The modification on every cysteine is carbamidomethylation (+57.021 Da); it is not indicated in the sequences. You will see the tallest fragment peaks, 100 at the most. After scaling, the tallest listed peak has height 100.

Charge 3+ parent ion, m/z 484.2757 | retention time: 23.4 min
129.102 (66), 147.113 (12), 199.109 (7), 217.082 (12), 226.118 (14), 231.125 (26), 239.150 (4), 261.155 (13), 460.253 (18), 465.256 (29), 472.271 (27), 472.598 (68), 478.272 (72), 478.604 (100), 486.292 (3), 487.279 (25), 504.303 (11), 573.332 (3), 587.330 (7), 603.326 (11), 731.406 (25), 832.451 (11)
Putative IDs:
  QKKHPTGTIAQNK (99%)
Elemental formula: C62H107N21O19; Calculated mass: 1449.8052 Da; Precursor error: +0.0 ppm; Precursor neutral mass: 1449.805 Da; Residues whose order the peaks leave open: Q1-H4, G7-T8, A10-Q11
Peak assignments: [(478.604, "precursor-NH3³⁺"), (478.272, "precursor-H2O³⁺"), (129.102, "y(1)-H2O"), (465.256, "y(9)²⁺"), (487.279, "b(9)-H2O²⁺"), (731.406, "y(7)"), (460.253, "y(4)"), (261.155, "y(2)"), (147.113, "y(1)"), (504.303, "b(4)-H2O"), (832.451, "y(8)"), (199.109, "internal-PT"), (239.150, "b(2)-H2O"), (573.332, "y(5)")]

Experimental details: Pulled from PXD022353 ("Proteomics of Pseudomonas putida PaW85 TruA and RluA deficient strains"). Source species: Pseudomonas putida KT2440. Recorded for this sample: strain: PaW85 (KT2440 isogenic); material: whole cells; genotype: truA deletion; medium: M9 glucose + casamino acids; time: mid-log phase. Proteolysis: trypsin. Instrument: LTQ Orbitrap XL.